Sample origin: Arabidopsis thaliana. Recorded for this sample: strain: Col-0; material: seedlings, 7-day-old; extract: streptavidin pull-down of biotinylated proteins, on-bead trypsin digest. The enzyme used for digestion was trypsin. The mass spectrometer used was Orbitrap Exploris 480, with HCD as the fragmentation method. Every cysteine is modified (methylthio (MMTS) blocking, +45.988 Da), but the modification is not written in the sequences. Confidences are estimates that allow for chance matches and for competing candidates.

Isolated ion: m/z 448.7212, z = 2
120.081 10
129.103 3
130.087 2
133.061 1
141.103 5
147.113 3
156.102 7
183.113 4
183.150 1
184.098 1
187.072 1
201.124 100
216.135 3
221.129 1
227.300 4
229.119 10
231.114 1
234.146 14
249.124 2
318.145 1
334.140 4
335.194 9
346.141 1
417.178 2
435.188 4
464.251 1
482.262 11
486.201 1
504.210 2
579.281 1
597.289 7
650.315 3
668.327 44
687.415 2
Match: DIADFTSK
Confidence: 99%
Mods: none; Elemental formula: C39H61N9O15; Precursor error: -1.0 ppm; Matched intensity: 88%; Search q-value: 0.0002
Matched peaks:
immonium F: 120.081
y1-H2O+: 129.103
y1-NH3+: 130.087
y1+: 147.113
internal-AD: 187.072
a2+: 201.124
y2-H2O+: 216.135
internal-FT-CO: 221.129
b2+: 229.119
internal-FT-H2O: 231.114
y2+: 234.146
internal-FT: 249.124
internal-ADF: 334.140
y3+: 335.194
internal-ADFT: 435.188
y4-H2O+: 464.251
y4+: 482.262
y5-H2O+: 579.281
y5+: 597.289
y6-H2O+: 650.315
y6+: 668.327